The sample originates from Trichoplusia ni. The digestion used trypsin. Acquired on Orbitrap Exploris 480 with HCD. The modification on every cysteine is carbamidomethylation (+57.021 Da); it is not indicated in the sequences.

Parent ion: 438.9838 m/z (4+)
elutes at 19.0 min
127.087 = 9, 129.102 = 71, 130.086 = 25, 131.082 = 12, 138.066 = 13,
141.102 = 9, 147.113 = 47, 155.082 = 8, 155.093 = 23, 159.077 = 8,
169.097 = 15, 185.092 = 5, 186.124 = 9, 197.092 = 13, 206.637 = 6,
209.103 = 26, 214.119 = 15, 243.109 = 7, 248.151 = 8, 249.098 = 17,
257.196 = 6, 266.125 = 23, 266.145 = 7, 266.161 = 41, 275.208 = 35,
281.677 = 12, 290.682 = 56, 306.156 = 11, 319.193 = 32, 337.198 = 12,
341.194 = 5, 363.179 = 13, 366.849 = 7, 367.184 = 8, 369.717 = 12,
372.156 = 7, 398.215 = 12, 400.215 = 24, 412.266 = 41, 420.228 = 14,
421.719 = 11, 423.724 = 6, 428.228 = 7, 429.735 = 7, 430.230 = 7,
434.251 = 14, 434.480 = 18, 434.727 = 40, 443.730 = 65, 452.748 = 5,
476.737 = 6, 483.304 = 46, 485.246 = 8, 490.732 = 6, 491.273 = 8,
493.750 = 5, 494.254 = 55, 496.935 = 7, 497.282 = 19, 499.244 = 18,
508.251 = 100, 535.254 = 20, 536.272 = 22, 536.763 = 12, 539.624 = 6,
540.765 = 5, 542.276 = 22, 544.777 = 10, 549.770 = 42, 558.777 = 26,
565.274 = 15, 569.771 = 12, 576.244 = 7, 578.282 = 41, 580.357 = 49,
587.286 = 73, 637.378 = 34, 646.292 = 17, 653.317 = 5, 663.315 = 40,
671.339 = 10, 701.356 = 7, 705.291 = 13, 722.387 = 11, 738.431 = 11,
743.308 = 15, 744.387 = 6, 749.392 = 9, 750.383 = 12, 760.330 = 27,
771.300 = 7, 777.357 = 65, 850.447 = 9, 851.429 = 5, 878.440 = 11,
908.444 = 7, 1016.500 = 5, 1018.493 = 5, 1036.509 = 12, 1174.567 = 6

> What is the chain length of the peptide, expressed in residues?
A total of 15 residues.

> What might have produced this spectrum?
HQYRLTSETGPAHKK
Confidence in the match: 0.99

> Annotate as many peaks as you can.
| m/z | ion |
|---|---|
| 127.087 | internal GP-28 |
| 129.102 | y1-18 |
| 130.086 | y1-17 |
| 131.082 | internal TG-28 |
| 141.102 | internal PA-28 |
| 147.113 | y1 |
| 155.082 | internal GP |
| 159.077 | internal TG |
| 169.097 | internal PA |
| 206.637 | y3(2+) |
| 209.103 | internal AH |
| 249.098 | b2-17 |
| 257.196 | y2-18 |
| 266.125 | b2 |
| 266.161 | internal HK |
| 275.208 | y2 |
| 290.682 | y5(2+) |
| 306.156 | internal PAH |
| 319.193 | y6(2+) |
| 337.198 | internal AHK |
| 363.179 | internal GPAH |
| 369.717 | y7(2+) |
| 400.215 | b6(2+) |
| 412.266 | y3 |
| 434.251 | internal PAHK |
| 434.480 | precursor-18(4+) |
| 434.727 | precursor-17(4+) |
| 443.730 | b7(2+) |
| 483.304 | y4 |
| 499.244 | b8-18(2+) |
| 508.251 | b8(2+) |
| 536.272 | b14(3+) |
| 549.770 | b9-18(2+) |
| 558.777 | b9(2+) |
| 578.282 | b10-18(2+) |
| 580.357 | y5 |
| 587.286 | b10(2+) |
| 637.378 | y6 |
| 738.431 | y7 |
| 850.447 | y8-17 |

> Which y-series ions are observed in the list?
y1, y2, y3, y4, y5, y6 and y7.

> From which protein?
Double-stranded RNA-binding protein Staufen homolog 2 (LOC113496517, A0A7E5VTG6), residues 216 to 230.

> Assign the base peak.
m/z 508.251 is labelled b8(2+), which refers to the first 8 residues (HQYRLTSE), charge 2+.

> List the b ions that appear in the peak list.
b2, b6, b7, b8, b9, b10 and b14.